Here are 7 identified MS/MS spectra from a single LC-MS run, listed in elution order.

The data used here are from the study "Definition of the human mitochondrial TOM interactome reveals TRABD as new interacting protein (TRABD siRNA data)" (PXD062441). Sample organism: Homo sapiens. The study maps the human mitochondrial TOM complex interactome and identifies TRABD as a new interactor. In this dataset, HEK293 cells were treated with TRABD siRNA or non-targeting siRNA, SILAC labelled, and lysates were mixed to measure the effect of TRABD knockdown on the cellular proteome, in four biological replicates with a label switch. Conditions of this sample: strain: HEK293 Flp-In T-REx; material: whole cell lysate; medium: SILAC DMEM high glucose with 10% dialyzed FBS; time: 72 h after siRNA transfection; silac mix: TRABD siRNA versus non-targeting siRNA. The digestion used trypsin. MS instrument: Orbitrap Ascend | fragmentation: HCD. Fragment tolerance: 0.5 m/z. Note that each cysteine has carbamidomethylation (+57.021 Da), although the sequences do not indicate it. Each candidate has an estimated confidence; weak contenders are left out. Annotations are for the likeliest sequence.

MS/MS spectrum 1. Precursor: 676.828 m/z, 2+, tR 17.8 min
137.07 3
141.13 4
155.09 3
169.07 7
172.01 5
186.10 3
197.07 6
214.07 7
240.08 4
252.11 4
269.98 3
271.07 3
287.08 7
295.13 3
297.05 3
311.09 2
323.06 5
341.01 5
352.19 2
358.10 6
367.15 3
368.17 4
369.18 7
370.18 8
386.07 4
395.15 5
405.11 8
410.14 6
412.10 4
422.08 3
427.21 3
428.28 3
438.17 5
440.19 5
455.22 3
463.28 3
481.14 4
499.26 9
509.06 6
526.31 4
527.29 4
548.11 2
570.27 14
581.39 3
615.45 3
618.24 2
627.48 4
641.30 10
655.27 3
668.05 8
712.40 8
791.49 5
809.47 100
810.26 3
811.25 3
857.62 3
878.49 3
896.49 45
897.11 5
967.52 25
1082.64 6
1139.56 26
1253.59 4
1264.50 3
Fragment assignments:
  155.09 y1 +K[Label:13C(6)15N(2)]
  370.18 y4 +SGA
  499.26 y5 +E
  570.27 y6 +A
  809.47 y9 +PAA
  405.11 y9^2
  896.49 y10 +S
  967.52 y11 +A
  1082.64 y12 +D
  1139.56 y13 +G
  1253.59 y14 +N
  214.07 b2 +VN
  137.07 y1-H2O
  352.19 y4-H2O
  791.49 y9-H2O
  878.49 y10-H2O
  197.07 b2-NH3
  368.17 b4-H2O
  369.18 b4-NH3
  440.19 b5-NH3
  526.31 b6-H2O
  186.10 a2
  358.10 a4
  641.30 y7 or b7
  668.05 p-H2O^2
Sequence: VNGDASPAAAESGAK[Label:13C(6)15N(2)]
How sure: 99%

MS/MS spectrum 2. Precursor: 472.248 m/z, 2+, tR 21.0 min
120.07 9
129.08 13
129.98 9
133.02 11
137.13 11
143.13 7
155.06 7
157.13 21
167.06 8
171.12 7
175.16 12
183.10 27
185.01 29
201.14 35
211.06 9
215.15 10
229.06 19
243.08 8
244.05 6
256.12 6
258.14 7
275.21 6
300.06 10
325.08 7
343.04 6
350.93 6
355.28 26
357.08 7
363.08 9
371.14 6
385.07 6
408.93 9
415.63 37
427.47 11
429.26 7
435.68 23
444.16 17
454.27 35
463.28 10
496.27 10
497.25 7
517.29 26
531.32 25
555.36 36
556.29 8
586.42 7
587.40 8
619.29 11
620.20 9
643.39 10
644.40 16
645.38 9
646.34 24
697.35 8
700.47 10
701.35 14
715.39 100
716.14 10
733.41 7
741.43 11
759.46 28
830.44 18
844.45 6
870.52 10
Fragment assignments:
  185.01 y1 +R[Label:13C(6)15N(4)]
  256.12 y2 +A
  355.28 y3 +V
  454.27 y4 +V
  555.36 y5 +T
  715.39 y6 +C
  229.06 b2 +EV
  759.46 b7
  167.06 y1-H2O
  697.35 y6-H2O
  211.06 b2-H2O
  371.14 b3-H2O
  741.43 b7-H2O
  201.14 a2
  463.28 p-H2O^2
  556.29 y5 M+1
Sequence: EVCTVVAR[Label:13C(6)15N(4)]
How sure: 99%

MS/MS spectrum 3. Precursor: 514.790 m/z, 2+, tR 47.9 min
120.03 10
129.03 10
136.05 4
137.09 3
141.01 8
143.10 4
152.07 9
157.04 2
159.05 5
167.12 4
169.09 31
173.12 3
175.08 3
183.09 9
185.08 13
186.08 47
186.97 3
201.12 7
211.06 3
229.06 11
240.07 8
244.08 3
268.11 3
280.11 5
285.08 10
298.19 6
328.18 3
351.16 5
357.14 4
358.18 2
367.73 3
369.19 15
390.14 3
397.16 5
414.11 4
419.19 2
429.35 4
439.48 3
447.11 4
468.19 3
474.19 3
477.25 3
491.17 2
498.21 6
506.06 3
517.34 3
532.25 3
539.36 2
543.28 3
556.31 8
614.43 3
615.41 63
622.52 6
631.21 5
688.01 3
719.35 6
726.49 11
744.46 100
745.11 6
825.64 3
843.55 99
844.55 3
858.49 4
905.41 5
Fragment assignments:
  185.08 y1 +R[Label:13C(6)15N(4)]
  298.19 y2 +L
  369.19 y3 +A
  615.41 y5 +VF
  744.46 y6 +E
  843.55 y7 +V
  186.08 b2 +GQ
  285.08 b3 +V
  414.11 b4 +E
  167.12 y1-H2O
  726.49 y6-H2O
  169.09 b2-NH3
  268.11 b3-NH3
  397.16 b4-NH3
  120.03 Imm-F
Sequence: GQVEVFALR[Label:13C(6)15N(4)]
How sure: 99%

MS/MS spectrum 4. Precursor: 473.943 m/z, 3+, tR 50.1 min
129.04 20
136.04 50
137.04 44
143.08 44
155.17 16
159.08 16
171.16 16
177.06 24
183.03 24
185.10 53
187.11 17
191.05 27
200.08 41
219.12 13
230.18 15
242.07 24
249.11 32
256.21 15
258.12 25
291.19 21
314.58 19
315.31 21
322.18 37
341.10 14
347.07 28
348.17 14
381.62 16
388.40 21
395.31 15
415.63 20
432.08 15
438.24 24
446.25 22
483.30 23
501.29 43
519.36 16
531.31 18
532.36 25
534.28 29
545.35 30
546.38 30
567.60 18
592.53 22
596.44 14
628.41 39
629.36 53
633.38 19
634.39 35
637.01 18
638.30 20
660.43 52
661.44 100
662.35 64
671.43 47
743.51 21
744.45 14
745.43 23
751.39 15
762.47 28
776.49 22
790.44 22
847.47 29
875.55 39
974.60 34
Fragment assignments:
  155.17 y1 +K[Label:13C(6)15N(2)]
  291.19 y2 +K[Label:13C(6)15N(2)]
  519.36 y4 +LD
  634.39 y5 +D
  762.47 y6 +Q
  381.62 y6^2
  875.55 y7 +L
  438.24 y7^2
  974.60 y8 +V
  637.01 y11^2 +AQV
  219.12 b2 +FA
  446.25 b4 +QV
  545.35 b5 +V
  633.38 b11^2
  745.43 y6-NH3
  191.05 a2
Sequence: FAQVVLQDLDK[Label:13C(6)15N(2)]K[Label:13C(6)15N(2)]
How sure: 99%

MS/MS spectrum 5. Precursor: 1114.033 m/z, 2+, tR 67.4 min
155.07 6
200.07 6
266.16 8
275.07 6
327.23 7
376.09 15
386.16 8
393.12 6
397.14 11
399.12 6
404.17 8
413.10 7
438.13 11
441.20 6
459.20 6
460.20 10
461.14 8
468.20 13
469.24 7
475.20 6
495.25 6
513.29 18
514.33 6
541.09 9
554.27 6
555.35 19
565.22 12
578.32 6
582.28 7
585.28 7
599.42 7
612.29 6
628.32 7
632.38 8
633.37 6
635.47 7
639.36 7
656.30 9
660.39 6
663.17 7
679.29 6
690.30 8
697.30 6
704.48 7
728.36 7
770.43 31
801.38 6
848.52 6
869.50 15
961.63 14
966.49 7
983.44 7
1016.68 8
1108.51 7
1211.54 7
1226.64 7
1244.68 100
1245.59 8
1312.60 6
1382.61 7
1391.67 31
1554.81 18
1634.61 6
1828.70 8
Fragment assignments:
  155.07 y1 +K[Label:13C(6)15N(2)]
  397.14 y3 +LE
  468.20 y4 +A
  555.35 y5 +S
  770.43 y7 +SQ
  869.50 y8 +V
  1016.68 y9 +F
  1244.68 y11 +PM
  1391.67 y12 +F
  1554.81 y13 +Y
  1828.70 y15 +NC
  399.12 b4
  513.29 b5 +N
  983.44 b8 +CYF
  1211.54 b10 +PM
  266.16 y2-H2O
  565.22 y10-H2O^2
  1226.64 y11-H2O
  495.25 b5-H2O
  656.30 b6-NH3
  966.49 b8-NH3
  514.33 b5 M+1
  1245.59 y11 M+1
Sequence: LGVENCYFPMFVSQSALEK[Label:13C(6)15N(2)]
How sure: 99%

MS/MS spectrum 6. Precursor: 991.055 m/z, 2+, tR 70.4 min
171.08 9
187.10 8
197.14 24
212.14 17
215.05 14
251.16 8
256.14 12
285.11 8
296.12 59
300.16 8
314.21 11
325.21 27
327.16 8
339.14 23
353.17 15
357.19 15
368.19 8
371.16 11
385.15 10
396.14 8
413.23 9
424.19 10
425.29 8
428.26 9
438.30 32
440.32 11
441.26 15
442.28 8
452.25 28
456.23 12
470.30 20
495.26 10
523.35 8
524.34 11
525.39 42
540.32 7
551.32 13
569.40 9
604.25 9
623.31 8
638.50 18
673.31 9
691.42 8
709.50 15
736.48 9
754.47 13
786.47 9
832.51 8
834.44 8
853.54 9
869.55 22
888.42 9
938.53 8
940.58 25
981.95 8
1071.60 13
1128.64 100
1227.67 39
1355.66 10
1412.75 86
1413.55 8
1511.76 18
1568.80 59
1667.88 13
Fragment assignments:
  212.14 y2 +GK[Label:13C(6)15N(2)]
  325.21 y3 +L
  438.30 y4 +I
  525.39 y5 +S
  638.50 y6 +I
  709.50 y7 +A
  869.55 y8 +C
  940.58 y9 +A
  1071.60 y10 +M
  1128.64 y11 +G
  1227.67 y12 +V
  1355.66 y13 +Q
  1412.75 y14 +G
  1511.76 y15 +V
  1568.80 y16 +G
  1667.88 y17 +V
  834.44 y17^2
  215.05 b2 +IT
  314.21 b3 +V
  413.23 b4 +V
  470.30 b5 +G
  569.40 b6 +V
  754.47 b8 +GQ
  853.54 b9 +V
  691.42 y7-H2O
  197.14 b2-H2O
  296.12 b3-H2O
  452.25 b5-H2O
  551.32 b6-H2O
  736.48 b8-H2O
  187.10 a2
  981.95 p-H2O^2
  1413.55 y14 M+1
Sequence: ITVVGVGQVGMACAISILGK[Label:13C(6)15N(2)]
How sure: 99%

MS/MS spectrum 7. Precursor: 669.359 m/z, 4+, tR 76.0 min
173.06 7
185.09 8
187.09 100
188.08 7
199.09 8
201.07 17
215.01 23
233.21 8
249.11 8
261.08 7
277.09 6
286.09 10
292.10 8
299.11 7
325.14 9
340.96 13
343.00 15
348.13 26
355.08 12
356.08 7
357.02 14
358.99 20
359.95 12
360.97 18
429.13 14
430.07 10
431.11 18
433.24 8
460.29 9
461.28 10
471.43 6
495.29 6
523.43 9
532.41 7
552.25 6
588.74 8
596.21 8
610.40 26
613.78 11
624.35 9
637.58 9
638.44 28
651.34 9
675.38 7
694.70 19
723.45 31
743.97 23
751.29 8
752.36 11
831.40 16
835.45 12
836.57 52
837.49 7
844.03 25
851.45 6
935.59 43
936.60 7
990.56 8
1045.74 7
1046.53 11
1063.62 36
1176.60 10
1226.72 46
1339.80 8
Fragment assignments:
  185.09 y1 +R[Label:13C(6)15N(4)]
  532.41 y4 +K[Label:13C(6)15N(2)]NP
  990.56 y8
  1176.60 y10 +SV
  588.74 y10^2
  694.70 y12^2 +IV
  751.29 y13^2 +L
  831.40 y14^2 +C
  1046.53 y19^2
  299.11 b3 +INA
  495.29 b5-H2O
  638.44 b7-NH3 or y11^2
Sequence: INALTAASEAACLIVSVDETIK[Label:13C(6)15N(2)]NPR[Label:13C(6)15N(4)]
How sure: 90%